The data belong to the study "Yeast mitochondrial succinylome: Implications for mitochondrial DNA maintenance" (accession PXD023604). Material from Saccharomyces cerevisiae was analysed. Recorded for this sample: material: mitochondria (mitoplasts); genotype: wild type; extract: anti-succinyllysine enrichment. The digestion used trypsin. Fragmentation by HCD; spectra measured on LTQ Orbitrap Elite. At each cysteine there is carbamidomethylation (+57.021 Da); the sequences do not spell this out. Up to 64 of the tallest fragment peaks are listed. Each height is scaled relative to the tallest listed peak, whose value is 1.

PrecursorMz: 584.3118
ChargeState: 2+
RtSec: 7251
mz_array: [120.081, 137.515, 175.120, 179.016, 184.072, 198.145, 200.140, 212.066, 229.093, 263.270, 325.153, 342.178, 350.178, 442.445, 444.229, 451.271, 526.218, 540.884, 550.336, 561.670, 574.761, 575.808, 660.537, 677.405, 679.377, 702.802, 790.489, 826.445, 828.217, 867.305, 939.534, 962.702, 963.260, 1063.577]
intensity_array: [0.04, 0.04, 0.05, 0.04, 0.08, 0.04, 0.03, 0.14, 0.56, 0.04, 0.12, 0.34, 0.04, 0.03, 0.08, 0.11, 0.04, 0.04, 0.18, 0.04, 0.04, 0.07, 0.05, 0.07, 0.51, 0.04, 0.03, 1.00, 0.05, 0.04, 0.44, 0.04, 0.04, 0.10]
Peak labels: [(175.120, "y1"), (451.271, "y3"), (550.336, "y4"), (679.377, "y5"), (826.445, "y6"), (939.534, "y7"), (229.093, "b2"), (342.178, "b3"), (212.066, "b2-NH3"), (325.153, "b3-NH3"), (575.808, "precursor-NH3 2+"), (120.081, "F immonium")]
Best match: NNLFEVYLR - 99%
Modifications: none | Monoisotopic mass: 1166.6084 Da | Intensity explained: 78% | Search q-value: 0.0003 | Source protein: Large ribosomal subunit protein uL10m (MRPL11, P36521) | Protein positions: 99-107 | Taxon: Saccharomyces cerevisiae | Measured neutral mass: 1166.609 Da | Stretches of unproven order: Y7-L8